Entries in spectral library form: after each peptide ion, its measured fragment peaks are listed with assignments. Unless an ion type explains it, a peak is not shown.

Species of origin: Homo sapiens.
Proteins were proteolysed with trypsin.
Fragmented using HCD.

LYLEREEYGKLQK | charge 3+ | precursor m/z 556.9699
136.076: 1.00 imm(Y)
129.103: 0.88 y1-H2O
249.160: 0.43 a2
696.878: 0.19 y11^2+
147.113: 0.17 y1
258.145: 0.15 y2-NH3
186.124: 0.13 int(GK)
130.087: 0.13 y1-NH3
102.056: 0.13 imm(E)
778.908: 0.12 y12^2+ iso1
778.410: 0.09 y12^2+
277.155: 0.09 b2
257.161: 0.09 y2-H2O
101.072: 0.07 imm(Q)
632.825: 0.07 b10-H2O^2+ iso1
388.257: 0.07 y3
275.172: 0.07 y2
640.337: 0.06 y10^2+
632.323: 0.05 b10-H2O^2+
688.366: 0.05 y11-NH3^2+
641.326: 0.04 b10^2+
242.150: 0.04 int(LQ)
Posterior probability: 0.99

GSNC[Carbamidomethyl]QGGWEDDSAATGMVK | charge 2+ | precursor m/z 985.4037
1424.620: 1.00 y14 iso1
1423.617: 0.90 y14
1123.494: 0.89 y11
535.290: 0.62 y5
434.243: 0.61 y4
994.450: 0.56 y10
606.328: 0.41 y6
1366.599: 0.40 y13
419.134: 0.39 b4
879.429: 0.36 y9
764.399: 0.36 y8
246.181: 0.36 y2
1309.575: 0.35 y12
147.113: 0.33 y1
289.096: 0.29 int(C[Carbamidomethyl]Q)
129.102: 0.24 y1-H2O
259.103: 0.22 b3
977.391: 0.22 parent-NH3^2+ iso1
530.167: 0.20 b5-NH3
1534.651: 0.20 y15-NH3
403.140: 0.18 int(NC[Carbamidomethyl]Q)
275.081: 0.17 int(NC[Carbamidomethyl])
677.362: 0.16 y7
547.195: 0.16 b5
856.857: 0.15 y16^2+ iso1
830.293: 0.15 b8-NH3
133.043: 0.14 imm(C(cam))
1551.669: 0.14 y15
976.886: 0.14 parent-NH3^2+
644.214: 0.13 b7-NH3
377.223: 0.12 y3
587.193: 0.12 b6-NH3
130.087: 0.12 y1-NH3
1105.486: 0.11 y11-H2O
401.125: 0.10 b4-H2O
856.350: 0.10 y16^2+
529.180: 0.10 b5-H2O
847.324: 0.10 b8
241.092: 0.09 b3-H2O
976.369: 0.09 b9
159.091: 0.08 imm(W)
604.212: 0.08 b6
391.139: 0.08 a4
1106.470: 0.08 y11-NH3
829.300: 0.08 b8-H2O
Posterior probability: 0.99

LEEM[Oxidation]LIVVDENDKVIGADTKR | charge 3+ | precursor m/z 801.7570
829.941: 1.00 y15^2+
886.483: 0.63 y16^2+
780.413: 0.59 y14^2+
243.135: 0.39 b2
943.029: 0.37 y17^2+
647.348: 0.35 y6
215.140: 0.32 a2
760.435: 0.32 y7
731.373: 0.24 y13^2+ iso1
404.264: 0.24 y3
730.874: 0.22 y13^2+
859.501: 0.19 y8
1081.067: 0.18 y19^2+
372.170: 0.18 b3
388.118: 0.16 int(EEM[Oxidation]-H2O)
632.305: 0.16 b5
673.363: 0.16 y12^2+
175.121: 0.15 y1
519.213: 0.15 b4
1016.551: 0.14 y18^2+
604.305: 0.13 a5
277.087: 0.11 int(EM[Oxidation])
1049.068: 0.10 y19-CH4SO^2+
259.076: 0.10 int(EM[Oxidation]-H2O)
501.201: 0.10 b4-H2O
987.596: 0.09 y9
374.212: 0.09 int(M[Oxidation]LI)
745.389: 0.09 b6
390.171: 0.08 int(EM[Oxidation]L)
1145.582: 0.07 y20^2+
1072.565: 0.05 y19-NH3^2+
406.129: 0.05 int(EEM[Oxidation])
984.550: 0.04 y18-CH4SO^2+
614.288: 0.04 b5-H2O
1559.806: 0.04 y14
503.257: 0.04 int(EM[Oxidation]LI)
1460.740: 0.04 y13
1216.675: 0.04 y11
844.458: 0.03 b7
494.305: 0.03 y9^2+
Posterior probability: 0.99